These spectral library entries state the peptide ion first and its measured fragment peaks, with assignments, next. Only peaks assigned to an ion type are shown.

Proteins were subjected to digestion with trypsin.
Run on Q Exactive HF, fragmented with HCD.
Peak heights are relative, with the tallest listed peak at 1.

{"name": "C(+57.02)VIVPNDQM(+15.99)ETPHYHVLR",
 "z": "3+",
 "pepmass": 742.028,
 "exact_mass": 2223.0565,
 "peaks": [[101.071, 0.07, "immonium Q"], [110.072, 0.08, "immonium H"], [133.043, 0.17, "a(1)"], [136.076, 0.06, "immonium Y"], [175.119, 0.20, "y(1)"], [185.165, 0.07, "int VI-CO"], [212.104, 0.07, "int PN"], [213.160, 0.05, "int VI"], [232.112, 1.00, "a(2)"], [260.106, 0.98, "b(2)"], [288.203, 0.09, "y(2)"], [327.130, 0.12, "int PND"], [345.195, 0.08, "a(3)"], [355.182, 0.04, "b(3)-H2O"], [373.190, 0.51, "b(3)"], [387.273, 0.07, "y(3)"], [455.186, 0.07, "int PNDQ"], [472.261, 0.04, "b(4)"], [524.331, 0.18, "y(4)"], [687.395, 0.11, "y(5)"], [705.335, 0.06, "y(11)-NH3++"], [739.366, 0.04, "y(12)-CH4SO++"], [771.367, 0.04, "y(12)++"], [796.389, 0.04, "y(13)-CH4SO++"], [824.450, 0.04, "y(6)"], [828.387, 0.04, "y(13)++"], [844.911, 0.31, "y(14)-CH4SO++"], [868.405, 0.08, "y(14)-NH3++"], [876.910, 0.35, "y(14)++"], [921.505, 0.37, "y(7)"], [926.441, 0.06, "b(8)"], [1022.553, 0.12, "y(8)"], [1151.600, 0.09, "y(9)"], [1234.630, 0.05, "y(10)-CH4SO"]]}
Posterior probability: 99%

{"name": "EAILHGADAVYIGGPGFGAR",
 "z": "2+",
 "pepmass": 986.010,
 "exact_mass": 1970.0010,
 "peaks": [[110.072, 0.96, "immonium H"], [136.076, 0.06, "immonium Y"], [173.092, 0.07, "a(2)"], [175.119, 0.19, "y(1)"], [183.077, 0.06, "b(2)-H2O"], [195.088, 0.15, "int HG"], [201.087, 0.57, "b(2)"], [223.155, 0.11, "int LH-CO"], [251.150, 0.24, "int LH"], [266.124, 0.07, "int HGA"], [296.160, 0.10, "b(3)-H2O"], [303.178, 0.07, "y(3)"], [314.171, 0.62, "b(3)"], [381.151, 0.17, "int HGAD"], [427.255, 0.07, "b(4)"], [536.319, 0.24, "a(5)"], [546.302, 0.09, "b(5)-H2O"], [564.315, 0.28, "b(5)"], [603.327, 0.07, "b(6)-H2O"], [604.322, 0.14, "y(6)"], [621.338, 0.13, "b(6)"], [661.342, 0.15, "y(7)"], [692.369, 0.10, "b(7)"], [701.338, 0.06, "y(8)-NH3"], [718.363, 0.54, "y(8)"], [763.876, 0.08, "y(16)-H2O++"], [772.883, 0.53, "y(16)++"], [789.392, 0.07, "b(8)-H2O"], [807.399, 0.16, "b(8)"], [829.427, 0.10, "y(17)++"], [831.447, 0.27, "y(9)"], [878.437, 0.13, "b(9)"], [977.004, 0.16, "prec-H2O++"], [977.500, 0.33, "b(10)"], [994.510, 0.55, "y(10)"], [1093.576, 0.24, "y(11)"], [1140.563, 0.07, "b(11)"], [1164.616, 0.40, "y(12)"], [1279.642, 0.29, "y(13)"], [1350.679, 0.22, "y(14)"], [1407.700, 1.00, "y(15)"], [1544.760, 0.30, "y(16)"]]}
Posterior probability: 99%